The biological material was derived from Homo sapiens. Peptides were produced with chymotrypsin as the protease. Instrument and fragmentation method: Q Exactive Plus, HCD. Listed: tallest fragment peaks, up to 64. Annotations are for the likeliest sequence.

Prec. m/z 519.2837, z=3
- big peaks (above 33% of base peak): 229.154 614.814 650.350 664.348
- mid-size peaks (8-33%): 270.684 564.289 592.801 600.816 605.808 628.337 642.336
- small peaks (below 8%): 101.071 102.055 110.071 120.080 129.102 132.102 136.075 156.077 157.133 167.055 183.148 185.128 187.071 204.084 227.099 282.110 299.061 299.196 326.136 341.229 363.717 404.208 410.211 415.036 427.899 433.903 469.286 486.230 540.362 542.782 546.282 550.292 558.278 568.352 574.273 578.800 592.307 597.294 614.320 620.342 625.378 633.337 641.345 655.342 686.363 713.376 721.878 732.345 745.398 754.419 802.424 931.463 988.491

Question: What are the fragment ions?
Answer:
immonium Q: 101.071
immonium E: 102.055
y1+: 132.102
a2+: 157.133
b2+: 185.128
GE internal: 187.071
y2+: 229.154
b3+: 341.229
b4+: 469.286
y9-NH3++: 486.230
a5+: 540.362
b10++: 564.289
b5+: 568.352
b11-H2O++: 605.808
b11++: 614.814
b6+: 625.378
b12-H2O++: 655.342
b12++: 664.348
y12++: 686.363
y13++: 721.878
y6+: 745.398
b7+: 754.419
y7+: 802.424
y8+: 931.463
y9+: 988.491

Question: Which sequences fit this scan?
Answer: {"IARQVGEGC[+57.0215]RTVPL": "99%"}

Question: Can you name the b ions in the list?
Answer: b2, b3, b4, b5, b6, b7, b10, b11 and b12.

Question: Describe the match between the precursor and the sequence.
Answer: The calculated m/z is 519.2840, so the error is -0.5 ppm.

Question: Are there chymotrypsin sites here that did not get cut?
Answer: It has none.